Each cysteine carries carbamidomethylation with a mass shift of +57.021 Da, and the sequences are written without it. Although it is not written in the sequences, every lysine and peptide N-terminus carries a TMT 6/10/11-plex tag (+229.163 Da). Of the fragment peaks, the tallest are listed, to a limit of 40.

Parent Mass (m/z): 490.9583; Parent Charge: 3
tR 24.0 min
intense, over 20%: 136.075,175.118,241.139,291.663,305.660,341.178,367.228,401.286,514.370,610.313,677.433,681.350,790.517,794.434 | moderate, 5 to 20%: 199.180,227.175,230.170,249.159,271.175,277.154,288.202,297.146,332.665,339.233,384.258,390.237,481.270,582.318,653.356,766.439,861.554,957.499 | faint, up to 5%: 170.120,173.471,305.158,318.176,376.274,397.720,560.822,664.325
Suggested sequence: HNEALYIILR 0.99
Modifications: only the fixed ones | Molecular formula: C65[13C]4H112N17[15N]O17 | Calculated mass: 1469.8557 Da | Mass error: -1.8 ppm | Explained intensity: 94% | Bond coverage: 9 of 9 | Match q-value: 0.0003 | Protein: Twinfilin (CTHT_0021560, G0S3K3) | Order taken from the database: none
Marked peaks: 136.075 imm Y; 175.118 y1; 199.180 internal-II-CO; 227.175 internal-II; 230.170 intact tag; 241.139 b2++; 249.159 internal-LY-CO; 271.175 y2-NH3; 277.154 internal-LY; 288.202 y2; 297.146 b3-NH3++; 305.660 b3++; 332.665 b4-NH3++; 339.233 a1; 341.178 b4++; 367.228 b1; 384.258 y3-NH3; 390.237 internal-LYI; 397.720 b5++; 401.286 y3; 481.270 b2; 514.370 y4; 582.318 a3; 610.313 b3; 653.356 a4; 664.325 b4-NH3; 677.433 y5; 681.350 b4; 766.439 a5; 790.517 y6; 794.434 b5; 861.554 y7; 957.499 b6

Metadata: The biological material was derived from Thermochaetoides thermophila. Sample conditions: strain: CGMCC 3.17990; material: mycelium; medium: CCM medium; time: 3 days growth; temperature: 30, 50 and 55 °C mixed in one TMT set; fraction: 17. Digested with trypsin. For these measurements the instrument was Q Exactive Plus and fragmentation was done by HCD.